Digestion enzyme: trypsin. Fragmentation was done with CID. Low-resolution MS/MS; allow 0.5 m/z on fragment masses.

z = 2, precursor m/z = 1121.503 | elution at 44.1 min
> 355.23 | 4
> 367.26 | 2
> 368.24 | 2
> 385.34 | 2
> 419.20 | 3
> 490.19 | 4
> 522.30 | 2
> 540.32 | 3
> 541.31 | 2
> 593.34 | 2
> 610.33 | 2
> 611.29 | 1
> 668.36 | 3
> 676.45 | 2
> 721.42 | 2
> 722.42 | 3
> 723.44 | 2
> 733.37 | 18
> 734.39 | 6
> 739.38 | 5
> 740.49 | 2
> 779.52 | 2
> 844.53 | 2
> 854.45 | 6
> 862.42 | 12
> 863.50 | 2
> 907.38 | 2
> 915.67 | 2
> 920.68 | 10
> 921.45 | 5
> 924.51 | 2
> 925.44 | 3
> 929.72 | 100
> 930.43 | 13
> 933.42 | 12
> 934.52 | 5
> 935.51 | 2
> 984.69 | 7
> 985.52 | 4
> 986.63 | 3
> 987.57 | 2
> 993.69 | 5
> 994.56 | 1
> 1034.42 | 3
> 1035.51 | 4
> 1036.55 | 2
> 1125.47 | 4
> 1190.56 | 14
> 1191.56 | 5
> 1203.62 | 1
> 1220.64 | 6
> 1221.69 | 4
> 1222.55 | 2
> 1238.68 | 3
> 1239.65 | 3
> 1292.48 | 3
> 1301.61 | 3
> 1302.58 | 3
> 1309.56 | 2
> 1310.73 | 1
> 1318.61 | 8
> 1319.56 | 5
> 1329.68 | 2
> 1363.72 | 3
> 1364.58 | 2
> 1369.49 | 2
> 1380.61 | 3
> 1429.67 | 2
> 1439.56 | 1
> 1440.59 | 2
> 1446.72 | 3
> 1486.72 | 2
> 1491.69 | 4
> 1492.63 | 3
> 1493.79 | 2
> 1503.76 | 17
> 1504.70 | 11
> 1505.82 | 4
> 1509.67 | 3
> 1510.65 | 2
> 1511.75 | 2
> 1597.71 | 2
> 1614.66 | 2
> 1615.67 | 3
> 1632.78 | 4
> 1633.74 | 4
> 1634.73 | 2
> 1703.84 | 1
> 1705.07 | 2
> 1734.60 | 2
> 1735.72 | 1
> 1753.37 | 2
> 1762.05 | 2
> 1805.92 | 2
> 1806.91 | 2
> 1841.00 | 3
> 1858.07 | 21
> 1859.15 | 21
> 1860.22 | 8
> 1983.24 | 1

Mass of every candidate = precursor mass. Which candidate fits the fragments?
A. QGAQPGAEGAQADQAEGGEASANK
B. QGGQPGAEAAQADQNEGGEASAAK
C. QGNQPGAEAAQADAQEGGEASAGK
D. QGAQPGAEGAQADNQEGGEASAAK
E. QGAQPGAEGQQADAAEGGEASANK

E, i.e. QGAQPGAEGQQADAAEGGEASANK. Matching the b and y ions to the spectrum gives 20 for A, 4 for B, 7 for C, 11 for D and 24 for E.

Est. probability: 99%
Fragment matches: y4 = 419.20, y5 = 490.19, y8 = 733.37, y9 = 862.42, y10 = 933.42, y13 = 1190.56, y14 = 1318.61, y15 = 1446.72, y16 = 1503.76, y17 = 1632.78, y20^2 = 929.72, y21^2 = 993.69, b4 = 385.34, b7 = 610.33, b8 = 739.38, b10 = 924.51, b13 = 1238.68, b14 = 1309.56, b15 = 1380.61, b16 = 1509.67, y14-NH3 = 1301.61, y17-H2O = 1614.66, y17-NH3 = 1615.67, y20-H2O^2 = 920.68, b4-H2O = 367.26, b6-NH3 = 522.30, b7-NH3 = 593.34, b8-H2O = 721.42, b8-NH3 = 722.42, b10-NH3 = 907.38, b11-H2O = 1034.42, b11-NH3 = 1035.51, b13-H2O = 1220.64, b15-NH3 = 1363.72, b16-H2O = 1491.69, b8-NH3 iso1 = 723.44, y8 iso1 = 734.39, b8 iso1 = 740.49, y9 iso1 = 863.50, y10 iso1 = 934.52, b11-NH3 iso1 = 1036.55, y13 iso1 = 1191.56, b13 iso1 = 1239.65, y14-NH3 iso1 = 1302.58, b14 iso1 = 1310.73, y14 iso1 = 1319.56, b15-NH3 iso1 = 1364.58, y16 iso1 = 1504.70, b16 iso1 = 1510.65, y17 iso1 = 1633.74